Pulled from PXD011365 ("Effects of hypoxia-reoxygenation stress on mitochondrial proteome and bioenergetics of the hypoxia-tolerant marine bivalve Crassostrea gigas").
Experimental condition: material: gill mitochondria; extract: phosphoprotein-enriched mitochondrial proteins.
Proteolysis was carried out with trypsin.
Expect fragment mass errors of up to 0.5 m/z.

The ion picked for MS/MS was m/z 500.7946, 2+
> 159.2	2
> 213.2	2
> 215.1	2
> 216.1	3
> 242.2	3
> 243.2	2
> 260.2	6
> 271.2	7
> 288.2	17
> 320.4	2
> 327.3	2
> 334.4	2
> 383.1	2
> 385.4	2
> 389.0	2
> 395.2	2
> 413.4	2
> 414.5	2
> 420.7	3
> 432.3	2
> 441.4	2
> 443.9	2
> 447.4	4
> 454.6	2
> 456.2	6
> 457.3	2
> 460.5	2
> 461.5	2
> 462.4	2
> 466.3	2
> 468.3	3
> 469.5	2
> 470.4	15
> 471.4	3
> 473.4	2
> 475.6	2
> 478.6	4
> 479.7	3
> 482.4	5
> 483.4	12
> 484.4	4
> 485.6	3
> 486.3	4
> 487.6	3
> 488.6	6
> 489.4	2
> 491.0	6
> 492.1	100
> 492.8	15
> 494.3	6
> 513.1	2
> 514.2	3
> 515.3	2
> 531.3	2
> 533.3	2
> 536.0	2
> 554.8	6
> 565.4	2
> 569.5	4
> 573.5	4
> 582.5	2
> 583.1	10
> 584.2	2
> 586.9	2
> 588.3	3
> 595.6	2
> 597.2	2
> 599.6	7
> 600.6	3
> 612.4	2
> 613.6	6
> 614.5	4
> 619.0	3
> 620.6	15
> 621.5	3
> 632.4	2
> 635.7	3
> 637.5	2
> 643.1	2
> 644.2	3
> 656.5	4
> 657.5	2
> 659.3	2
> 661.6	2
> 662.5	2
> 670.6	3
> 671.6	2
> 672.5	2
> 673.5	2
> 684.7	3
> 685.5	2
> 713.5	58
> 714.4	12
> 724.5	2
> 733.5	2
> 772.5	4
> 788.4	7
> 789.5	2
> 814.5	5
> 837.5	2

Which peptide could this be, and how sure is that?
WTGSVPIIK
Confidence: 0.99

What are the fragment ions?
242.2  y2-H2O
288.2  b2
470.4  y4
471.4  y4 isotope
492.1  prec-H2O++
531.3  b5
569.5  y5
656.5  y6
657.5  y6 isotope
713.5  y7
714.4  y7 isotope
814.5  y8

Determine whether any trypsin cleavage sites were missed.
Missed sites: 0.